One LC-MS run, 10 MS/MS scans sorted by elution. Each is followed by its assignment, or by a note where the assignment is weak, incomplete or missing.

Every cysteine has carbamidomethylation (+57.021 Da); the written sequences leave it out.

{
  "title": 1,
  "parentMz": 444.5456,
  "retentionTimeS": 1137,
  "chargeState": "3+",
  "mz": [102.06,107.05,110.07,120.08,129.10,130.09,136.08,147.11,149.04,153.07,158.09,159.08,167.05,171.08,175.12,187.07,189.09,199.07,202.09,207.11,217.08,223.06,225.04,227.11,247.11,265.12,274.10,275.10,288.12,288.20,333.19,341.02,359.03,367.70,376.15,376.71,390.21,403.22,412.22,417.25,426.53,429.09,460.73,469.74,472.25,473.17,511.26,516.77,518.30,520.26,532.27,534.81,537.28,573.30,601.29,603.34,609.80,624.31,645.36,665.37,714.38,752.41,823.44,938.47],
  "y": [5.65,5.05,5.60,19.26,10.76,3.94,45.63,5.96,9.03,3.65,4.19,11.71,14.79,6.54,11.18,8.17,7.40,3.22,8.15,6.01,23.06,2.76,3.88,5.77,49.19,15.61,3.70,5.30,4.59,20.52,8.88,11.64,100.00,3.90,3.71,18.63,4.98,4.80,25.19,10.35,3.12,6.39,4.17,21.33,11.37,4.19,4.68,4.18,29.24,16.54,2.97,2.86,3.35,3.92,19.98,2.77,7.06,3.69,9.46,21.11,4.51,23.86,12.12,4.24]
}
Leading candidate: EYTDASFTNRK
Est. probability: 0.99
Error: -0.3 ppm
Identified fragments:
* 147.11 = y1
* 417.25 = y3
* 518.30 = y4
* 665.37 = y5
* 333.19 = y5++
* 752.41 = y6
* 376.71 = y6++
* 823.44 = y7
* 412.22 = y7++
* 938.47 = y8
* 469.74 = y8++
* 520.26 = y9++
* 129.10 = y1-H2O
* 130.09 = y1-NH3
* 367.70 = y6-H2O++
* 403.22 = y7-H2O++
* 460.73 = y8-H2O++
* 511.26 = y9-H2O++
* 275.10 = b2-H2O
* 376.15 = b3-H2O
* 102.06 = a1
* 265.12 = a2
* 159.08 = AS internal
* 187.07 = DA internal
* 189.09 = TD-CO internal
* 199.07 = TD-H2O internal
* 217.08 = TD internal
* 274.10 = DAS internal
* 288.12 = TDA internal
* 120.08 = immonium F
* 136.08 = immonium Y

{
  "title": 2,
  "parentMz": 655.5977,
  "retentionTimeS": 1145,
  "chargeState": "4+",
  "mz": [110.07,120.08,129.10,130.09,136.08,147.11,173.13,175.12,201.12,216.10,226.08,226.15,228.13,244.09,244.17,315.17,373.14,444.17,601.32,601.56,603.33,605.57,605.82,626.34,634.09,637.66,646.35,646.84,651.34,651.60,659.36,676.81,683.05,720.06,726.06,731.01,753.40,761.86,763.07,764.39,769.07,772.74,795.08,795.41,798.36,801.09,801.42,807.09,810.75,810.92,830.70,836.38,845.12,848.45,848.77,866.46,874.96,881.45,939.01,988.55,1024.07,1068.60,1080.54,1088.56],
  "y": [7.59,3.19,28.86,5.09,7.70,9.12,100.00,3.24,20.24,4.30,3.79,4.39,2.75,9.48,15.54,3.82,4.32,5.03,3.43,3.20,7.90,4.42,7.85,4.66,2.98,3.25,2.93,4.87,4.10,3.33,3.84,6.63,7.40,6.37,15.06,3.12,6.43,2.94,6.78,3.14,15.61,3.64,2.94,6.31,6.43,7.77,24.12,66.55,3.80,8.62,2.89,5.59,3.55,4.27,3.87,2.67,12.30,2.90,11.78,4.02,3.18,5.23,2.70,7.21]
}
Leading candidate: SLNEEAVKKDNSVHWERPQKPK
Est. probability: 0.99
Error: +2.0 ppm
Identified fragments:
* 147.11 = y1
* 244.17 = y2
* 1068.60 = y8
* 603.33 = y9++
* 753.40 = y12++
* 810.92 = y13++
* 874.96 = y14++
* 939.01 = y15++
* 626.34 = y15+++
* 988.55 = y16++
* 659.36 = y16+++
* 1024.07 = y17++
* 683.05 = y17+++
* 726.06 = y18+++
* 769.07 = y19+++
* 807.09 = y20+++
* 605.57 = y20++++
* 201.12 = b2
* 315.17 = b3
* 129.10 = y1-H2O
* 130.09 = y1-NH3
* 226.15 = y2-H2O
* 866.46 = y14-NH3++
* 173.13 = a2
* 651.34 = parent-NH3++++
* 216.10 = NE-CO internal
* 226.08 = NE-H2O internal
* 228.13 = LN internal
* 244.09 = NE internal
* 373.14 = NEE internal
* 444.17 = NEEA internal
* 110.07 = immonium H
* 605.82 = y20++++ isotope
* 651.60 = parent-NH3++++ isotope

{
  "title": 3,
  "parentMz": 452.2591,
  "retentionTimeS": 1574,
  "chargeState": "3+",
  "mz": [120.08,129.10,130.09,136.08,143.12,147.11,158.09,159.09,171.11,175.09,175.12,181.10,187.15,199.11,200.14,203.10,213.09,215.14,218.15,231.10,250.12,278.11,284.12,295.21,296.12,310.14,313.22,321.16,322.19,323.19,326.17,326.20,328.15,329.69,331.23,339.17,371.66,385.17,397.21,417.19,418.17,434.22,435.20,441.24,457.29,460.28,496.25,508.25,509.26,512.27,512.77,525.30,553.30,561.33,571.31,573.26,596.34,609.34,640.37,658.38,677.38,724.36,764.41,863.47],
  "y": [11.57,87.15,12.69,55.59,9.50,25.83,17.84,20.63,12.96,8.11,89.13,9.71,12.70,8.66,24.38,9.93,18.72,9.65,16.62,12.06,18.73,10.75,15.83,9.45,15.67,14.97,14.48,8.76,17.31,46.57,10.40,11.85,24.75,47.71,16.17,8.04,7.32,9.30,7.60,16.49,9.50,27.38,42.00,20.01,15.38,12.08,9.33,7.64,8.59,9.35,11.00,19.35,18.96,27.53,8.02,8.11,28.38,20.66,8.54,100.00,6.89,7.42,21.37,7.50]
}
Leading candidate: AKLPDATPTELAK
Est. probability: 0.99
Error: +3.8 ppm
Identified fragments:
* 147.11 = y1
* 218.15 = y2
* 331.23 = y3
* 460.28 = y4
* 561.33 = y5
* 658.38 = y6
* 329.69 = y6++
* 200.14 = b2
* 313.22 = b3
* 525.30 = b5
* 596.34 = b6
* 512.77 = b10++
* 129.10 = y1-H2O
* 130.09 = y1-NH3
* 640.37 = y6-H2O
* 295.21 = b3-H2O
* 284.12 = PDA internal
* 310.14 = PTE-H2O internal
* 326.17 = LPD internal
* 328.15 = PTE internal
* 385.17 = PDAT internal
* 397.21 = LPDA internal
* 441.24 = PTEL internal
* 512.27 = PTELA internal

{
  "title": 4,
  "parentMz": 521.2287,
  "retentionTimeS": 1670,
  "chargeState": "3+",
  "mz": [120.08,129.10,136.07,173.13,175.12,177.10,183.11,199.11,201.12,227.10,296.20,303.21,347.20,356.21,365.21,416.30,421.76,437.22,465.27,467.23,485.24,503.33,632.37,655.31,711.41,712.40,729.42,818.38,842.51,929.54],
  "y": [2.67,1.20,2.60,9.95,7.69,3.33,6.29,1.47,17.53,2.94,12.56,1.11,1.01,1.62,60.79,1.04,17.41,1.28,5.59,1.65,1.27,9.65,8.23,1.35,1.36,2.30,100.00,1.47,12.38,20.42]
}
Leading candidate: GFM[+15.9949]QTYYDDHLR
Est. probability: 0.90
Error: -1.6 ppm
Identified fragments:
* 175.12 = y1
* 655.31 = y5
* 818.38 = y6
* 177.10 = a2
* 120.08 = immonium F
* 136.07 = immonium Y

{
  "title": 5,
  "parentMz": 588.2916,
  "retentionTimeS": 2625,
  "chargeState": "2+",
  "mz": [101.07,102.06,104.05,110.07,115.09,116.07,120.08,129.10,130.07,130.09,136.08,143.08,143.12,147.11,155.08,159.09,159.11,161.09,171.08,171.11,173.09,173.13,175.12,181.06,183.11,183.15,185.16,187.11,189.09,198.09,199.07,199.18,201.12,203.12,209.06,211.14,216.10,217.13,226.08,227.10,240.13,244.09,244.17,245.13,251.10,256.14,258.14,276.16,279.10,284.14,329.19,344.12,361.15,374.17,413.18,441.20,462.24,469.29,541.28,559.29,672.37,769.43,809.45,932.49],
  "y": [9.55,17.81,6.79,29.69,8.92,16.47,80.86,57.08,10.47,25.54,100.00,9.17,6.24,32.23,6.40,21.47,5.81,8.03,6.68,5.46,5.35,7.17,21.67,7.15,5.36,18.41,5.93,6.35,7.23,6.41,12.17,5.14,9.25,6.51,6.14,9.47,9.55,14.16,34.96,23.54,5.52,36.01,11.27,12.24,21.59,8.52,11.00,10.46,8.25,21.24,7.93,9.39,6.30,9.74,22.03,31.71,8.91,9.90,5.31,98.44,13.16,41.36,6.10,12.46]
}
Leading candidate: ENYPLPWEK
Est. probability: 0.99
Error: +2.4 ppm
Identified fragments:
* 147.11 = y1
* 276.16 = y2
* 462.24 = y3
* 559.29 = y4
* 672.37 = y5
* 769.43 = y6
* 932.49 = y7
* 244.09 = b2
* 129.10 = y1-H2O
* 130.09 = y1-NH3
* 258.14 = y2-H2O
* 541.28 = y4-H2O
* 226.08 = b2-H2O
* 102.06 = a1
* 216.10 = a2
* 183.15 = PL-CO internal
* 211.14 = PL internal
* 256.14 = PW-CO internal
* 284.14 = PW internal
* 413.18 = PWE internal
* 136.08 = immonium Y
* 159.09 = immonium W

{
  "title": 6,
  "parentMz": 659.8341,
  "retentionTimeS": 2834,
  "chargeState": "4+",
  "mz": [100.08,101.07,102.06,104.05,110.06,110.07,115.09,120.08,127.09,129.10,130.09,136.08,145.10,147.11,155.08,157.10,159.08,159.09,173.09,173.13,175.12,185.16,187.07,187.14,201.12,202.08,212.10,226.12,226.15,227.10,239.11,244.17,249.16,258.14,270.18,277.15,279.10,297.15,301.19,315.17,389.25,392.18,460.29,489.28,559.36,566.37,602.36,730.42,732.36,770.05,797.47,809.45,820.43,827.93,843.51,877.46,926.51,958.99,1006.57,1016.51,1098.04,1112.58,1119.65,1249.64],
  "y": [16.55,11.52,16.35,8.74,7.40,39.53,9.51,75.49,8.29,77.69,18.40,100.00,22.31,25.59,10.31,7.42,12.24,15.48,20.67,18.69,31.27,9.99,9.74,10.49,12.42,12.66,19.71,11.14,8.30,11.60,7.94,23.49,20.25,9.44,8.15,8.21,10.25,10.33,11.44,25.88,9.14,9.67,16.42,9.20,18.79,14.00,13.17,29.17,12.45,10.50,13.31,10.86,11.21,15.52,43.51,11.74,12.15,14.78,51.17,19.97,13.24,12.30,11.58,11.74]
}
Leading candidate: ATGVLYDYVNKYHWEHTGLTLR
Est. probability: 0.99
Error: -4.2 ppm
Identified fragments:
* 175.12 = y1
* 389.25 = y3
* 559.36 = y5
* 797.47 = y7
* 926.51 = y8
* 1112.58 = y9
* 1249.64 = y10
* 827.93 = y13++
* 877.46 = y14++
* 958.99 = y15++
* 1016.51 = y16++
* 1098.04 = y17++
* 732.36 = y17+++
* 770.05 = y18+++
* 173.09 = b2
* 155.08 = b2-H2O
* 212.10 = b3-H2O
* 145.10 = a2
* 258.14 = TGV internal
* 270.18 = GVL internal
* 392.18 = LYD internal
* 102.06 = immonium E
* 110.07 = immonium H
* 136.08 = immonium Y
* 159.09 = immonium W

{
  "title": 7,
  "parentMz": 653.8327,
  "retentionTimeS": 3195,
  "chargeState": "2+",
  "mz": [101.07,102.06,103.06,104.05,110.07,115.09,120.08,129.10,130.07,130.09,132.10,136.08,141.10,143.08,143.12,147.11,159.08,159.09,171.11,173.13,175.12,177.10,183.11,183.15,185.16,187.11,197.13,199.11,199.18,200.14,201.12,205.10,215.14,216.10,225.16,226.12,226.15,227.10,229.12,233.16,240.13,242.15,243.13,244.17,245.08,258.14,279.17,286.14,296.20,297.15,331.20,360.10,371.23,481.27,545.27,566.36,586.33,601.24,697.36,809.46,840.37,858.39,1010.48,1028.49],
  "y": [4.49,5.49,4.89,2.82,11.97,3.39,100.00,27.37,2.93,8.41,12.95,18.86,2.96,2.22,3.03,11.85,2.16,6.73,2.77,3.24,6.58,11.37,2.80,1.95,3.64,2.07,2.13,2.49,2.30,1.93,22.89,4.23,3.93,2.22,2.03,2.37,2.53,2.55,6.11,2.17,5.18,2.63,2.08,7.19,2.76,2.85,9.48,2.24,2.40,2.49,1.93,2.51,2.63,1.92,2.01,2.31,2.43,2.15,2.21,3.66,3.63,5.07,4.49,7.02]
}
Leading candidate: EKLQDEDLGFL
Est. probability: 0.99
Error: +4.3 ppm
Identified fragments:
* 132.10 = y1
* 279.17 = y2
* 258.14 = b2
* 371.23 = b3
* 858.39 = b7
* 1028.49 = b9
* 240.13 = b2-H2O
* 481.27 = b4-H2O
* 840.37 = b7-H2O
* 1010.48 = b9-H2O
* 102.06 = a1
* 286.14 = DLG internal
* 360.10 = DED internal
* 101.07 = immonium Q
* 120.08 = immonium F

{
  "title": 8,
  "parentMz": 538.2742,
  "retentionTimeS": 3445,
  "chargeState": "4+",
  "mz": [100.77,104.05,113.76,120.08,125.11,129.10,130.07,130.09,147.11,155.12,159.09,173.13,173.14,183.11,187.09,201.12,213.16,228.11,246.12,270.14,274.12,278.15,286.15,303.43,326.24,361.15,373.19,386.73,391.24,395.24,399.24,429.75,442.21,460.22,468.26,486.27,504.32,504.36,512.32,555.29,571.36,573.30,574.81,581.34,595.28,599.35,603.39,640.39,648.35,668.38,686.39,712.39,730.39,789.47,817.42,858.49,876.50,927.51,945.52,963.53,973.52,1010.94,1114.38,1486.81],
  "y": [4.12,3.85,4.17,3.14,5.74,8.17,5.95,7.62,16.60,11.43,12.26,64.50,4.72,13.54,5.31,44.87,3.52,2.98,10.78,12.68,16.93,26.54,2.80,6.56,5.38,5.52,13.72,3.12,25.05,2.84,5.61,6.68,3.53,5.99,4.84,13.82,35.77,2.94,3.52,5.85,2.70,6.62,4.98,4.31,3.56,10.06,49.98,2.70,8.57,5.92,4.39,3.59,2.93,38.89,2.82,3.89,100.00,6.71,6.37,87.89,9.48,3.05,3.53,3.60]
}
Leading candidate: none found
Seems to contain ions of: LSSWVLLMK [z=2] - y1 147.11, b2 201.12, y2 278.15, y3 391.24, y4 504.32, b5 573.30, y5 603.39, b6 686.39, y6 789.47, y7 876.50, y8 963.53

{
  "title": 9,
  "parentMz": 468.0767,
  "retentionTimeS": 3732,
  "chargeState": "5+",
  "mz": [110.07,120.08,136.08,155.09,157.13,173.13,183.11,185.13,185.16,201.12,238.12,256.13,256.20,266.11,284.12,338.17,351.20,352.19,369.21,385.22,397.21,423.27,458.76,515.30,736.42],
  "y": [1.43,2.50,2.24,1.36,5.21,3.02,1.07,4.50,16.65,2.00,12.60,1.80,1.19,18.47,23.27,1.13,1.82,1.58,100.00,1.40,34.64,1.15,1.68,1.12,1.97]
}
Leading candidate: FGTKVVHFIYIAILSQKFPK
Est. probability: 0.60
Also possible: something unlisted (0.40)
Identified fragments:
* 385.22 = b7++
* 458.76 = b8++
* 515.30 = b9++
* 736.42 = b13-H2O++
* 110.07 = immonium H
* 120.08 = immonium F
* 136.08 = immonium Y

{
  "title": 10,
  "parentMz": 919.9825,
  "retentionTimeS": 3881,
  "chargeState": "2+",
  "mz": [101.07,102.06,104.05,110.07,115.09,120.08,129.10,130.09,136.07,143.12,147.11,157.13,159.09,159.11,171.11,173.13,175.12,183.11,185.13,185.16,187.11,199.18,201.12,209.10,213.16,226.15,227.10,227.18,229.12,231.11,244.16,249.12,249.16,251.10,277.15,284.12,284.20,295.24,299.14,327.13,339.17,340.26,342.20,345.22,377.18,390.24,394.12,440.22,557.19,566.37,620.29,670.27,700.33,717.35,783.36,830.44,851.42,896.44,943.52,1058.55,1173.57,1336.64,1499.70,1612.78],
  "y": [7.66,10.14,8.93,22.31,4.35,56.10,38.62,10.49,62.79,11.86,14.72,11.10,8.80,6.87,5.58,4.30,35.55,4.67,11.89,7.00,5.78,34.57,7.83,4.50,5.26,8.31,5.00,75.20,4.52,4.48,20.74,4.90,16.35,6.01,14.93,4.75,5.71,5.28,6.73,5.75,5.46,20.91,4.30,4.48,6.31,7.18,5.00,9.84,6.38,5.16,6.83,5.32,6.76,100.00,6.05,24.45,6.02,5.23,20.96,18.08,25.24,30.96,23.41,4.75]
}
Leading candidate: LLIYYDDLLPSGVSDR
Est. probability: 0.99
Error: +2.3 ppm
Identified fragments:
* 175.12 = y1
* 377.18 = y3
* 620.29 = y6
* 717.35 = y7
* 830.44 = y8
* 943.52 = y9
* 1058.55 = y10
* 1173.57 = y11
* 1336.64 = y12
* 1499.70 = y13
* 1612.78 = y14
* 227.18 = b2
* 340.26 = b3
* 896.44 = b7
* 700.33 = y7-NH3
* 199.18 = a2
* 159.11 = VS-CO internal
* 187.11 = VS internal
* 201.12 = DL-CO internal
* 229.12 = DL internal
* 249.16 = IY-CO internal
* 277.15 = IY internal
* 299.14 = YY-CO internal
* 327.13 = YY internal
* 342.20 = DLL internal
* 390.24 = LIY internal
* 394.12 = YDD internal
* 440.22 = IYY internal
* 557.19 = YYDD internal
* 136.07 = immonium Y

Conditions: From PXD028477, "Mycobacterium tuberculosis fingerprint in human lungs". The study's record names Homo sapiens and Mycobacterium tuberculosis H37Rv. Sample conditions: material: exhaled breath condensate; extract: total protein, trypsin digest. Cleaved with trypsin. The mass spectrometer was Q Exactive HF-X.